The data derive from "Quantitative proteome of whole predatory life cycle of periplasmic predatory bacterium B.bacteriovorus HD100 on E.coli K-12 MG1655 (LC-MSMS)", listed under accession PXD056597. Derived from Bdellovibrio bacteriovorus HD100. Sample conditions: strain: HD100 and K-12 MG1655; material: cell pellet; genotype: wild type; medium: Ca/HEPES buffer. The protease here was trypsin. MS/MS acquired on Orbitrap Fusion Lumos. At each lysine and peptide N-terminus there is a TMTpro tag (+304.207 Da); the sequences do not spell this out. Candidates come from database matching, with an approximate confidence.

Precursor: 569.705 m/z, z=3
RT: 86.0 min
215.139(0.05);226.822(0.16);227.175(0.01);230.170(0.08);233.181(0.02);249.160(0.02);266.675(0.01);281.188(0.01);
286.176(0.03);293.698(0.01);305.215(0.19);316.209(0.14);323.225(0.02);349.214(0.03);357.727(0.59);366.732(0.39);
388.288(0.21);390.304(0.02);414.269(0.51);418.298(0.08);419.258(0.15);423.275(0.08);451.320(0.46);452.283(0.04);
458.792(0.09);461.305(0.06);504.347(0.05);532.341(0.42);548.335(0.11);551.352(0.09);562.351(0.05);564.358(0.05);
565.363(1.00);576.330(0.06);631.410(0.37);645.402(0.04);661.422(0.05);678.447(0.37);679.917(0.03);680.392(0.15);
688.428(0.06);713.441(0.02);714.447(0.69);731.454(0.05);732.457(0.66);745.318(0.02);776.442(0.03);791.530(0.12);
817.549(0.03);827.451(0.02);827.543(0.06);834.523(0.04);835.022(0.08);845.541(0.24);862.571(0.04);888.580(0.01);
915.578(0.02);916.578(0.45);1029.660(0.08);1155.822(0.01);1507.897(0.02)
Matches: {"NLVTLALINK": 0.99}
Modifications: only the fixed ones; Elemental formula: C66[13C]14H141N15[15N]4O20; Theoretical neutral mass: 1706.0951 Da; Explained intensity: 62%; Cleavages seen: 9 of 9; Taxon: Bdellovibrio bacteriovorus; Stretches of unproven order: none
Assignments: 565.363 = y2, 714.447 = b4-H2O, 732.457 = b4, 451.320 = y1, 916.578 = b6, 532.341 = b2, 631.410 = b3, 678.447 = y3, 845.541 = b5, 305.215 = cleaved tag, 419.258 = b1, 791.530 = y4, 548.335 = y2-NH3, 423.275 = y5-NH3 2+, 1029.660 = b7, 215.139 = internal TL, 504.347 = a2, 661.422 = y3-NH3, 862.571 = y5, 286.176 = internal TLA, 817.549 = a5, 888.580 = a6, 227.175 = internal LI